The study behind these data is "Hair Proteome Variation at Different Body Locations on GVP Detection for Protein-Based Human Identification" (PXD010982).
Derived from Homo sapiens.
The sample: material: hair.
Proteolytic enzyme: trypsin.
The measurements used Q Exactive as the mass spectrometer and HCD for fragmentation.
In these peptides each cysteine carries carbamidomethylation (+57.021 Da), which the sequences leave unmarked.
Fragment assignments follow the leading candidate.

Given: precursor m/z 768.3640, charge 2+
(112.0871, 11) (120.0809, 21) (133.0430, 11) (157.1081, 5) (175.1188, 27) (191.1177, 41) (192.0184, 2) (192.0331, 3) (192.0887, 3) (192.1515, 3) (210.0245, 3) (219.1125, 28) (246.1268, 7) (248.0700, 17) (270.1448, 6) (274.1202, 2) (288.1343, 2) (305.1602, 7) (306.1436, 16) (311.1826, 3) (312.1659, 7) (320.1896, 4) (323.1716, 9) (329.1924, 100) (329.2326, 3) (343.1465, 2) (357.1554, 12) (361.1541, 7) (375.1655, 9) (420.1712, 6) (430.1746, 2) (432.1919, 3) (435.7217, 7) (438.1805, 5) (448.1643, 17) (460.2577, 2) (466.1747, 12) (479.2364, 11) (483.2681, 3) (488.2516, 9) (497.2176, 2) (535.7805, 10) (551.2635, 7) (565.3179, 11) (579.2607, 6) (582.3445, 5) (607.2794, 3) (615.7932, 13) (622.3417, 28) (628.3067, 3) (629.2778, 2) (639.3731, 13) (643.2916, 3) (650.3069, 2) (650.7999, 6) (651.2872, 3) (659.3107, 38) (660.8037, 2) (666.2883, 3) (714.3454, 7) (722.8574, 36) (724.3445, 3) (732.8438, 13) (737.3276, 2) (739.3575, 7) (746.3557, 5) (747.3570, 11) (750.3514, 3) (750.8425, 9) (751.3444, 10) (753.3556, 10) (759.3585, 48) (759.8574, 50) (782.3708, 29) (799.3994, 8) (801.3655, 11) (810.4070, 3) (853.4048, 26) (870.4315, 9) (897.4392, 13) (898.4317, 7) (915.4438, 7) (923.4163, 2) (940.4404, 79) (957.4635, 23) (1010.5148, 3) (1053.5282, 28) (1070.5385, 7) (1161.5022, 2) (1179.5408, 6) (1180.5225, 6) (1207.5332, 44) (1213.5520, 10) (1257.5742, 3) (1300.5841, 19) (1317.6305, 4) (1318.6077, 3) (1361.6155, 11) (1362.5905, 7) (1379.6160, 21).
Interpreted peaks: y1 +R = 175.1188 | y3 +PG = 329.1924 | y5 +PR = 582.3445 | y6 +G = 639.3731 | y7 +C = 799.3994 | y8 +A = 870.4315 | y8^2 = 435.7217 | y9 +S = 957.4635 | y9^2 = 479.2364 | y10 +I = 1070.5385 | y10^2 = 535.7805 | y11^2 +C = 615.7932 | y12^2 +S = 659.3107 | y13^2 +F = 732.8438 | b2 +AF = 219.1125 | b3 +S = 306.1436 | b4 +C = 466.1747 | b5 +I = 579.2607 | b6 +S = 666.2883 | b7 +A = 737.3276 | b11 = 1207.5332 | b13 +PG = 1361.6155 | y1-18 = 157.1081 | y3-18 = 311.1826 | y3-17 = 312.1659 | y5-17 = 565.3179 | y6-17 = 622.3417 | y7-17 = 782.3708 | y8-17 = 853.4048 | y9-17 = 940.4404 | y10-17 = 1053.5282 | y11-17 = 1213.5520 | y11-17^2 = 607.2794 | y12-17 = 1300.5841 | y12-18^2 = 650.3069 | y12-17^2 = 650.7999 | b3-18 = 288.1343 | b4-18 = 448.1643 | a2 = 191.1177 | a4 = 438.1805 | a5 = 551.2635 | a11 = 1179.5408 | prec-18^2 = 759.3585 | prec-17^2 = 759.8574 | internal-CI-28 = 246.1268 | internal-SC = 248.0700 | internal-CI = 274.1202 | internal-SCI = 361.1541 | internal-CISA = 432.1919 | imm R-17 = 112.0871 | imm F = 120.0809 | imm C(cam) = 133.0430
Peptide matches:
- AFSCISACGPRPGR	99%
Mods: only the fixed ones | Molecular formula: C63H102N22O19S2 | Intensity explained: 76% | Precursor neutral mass: 1534.713 Da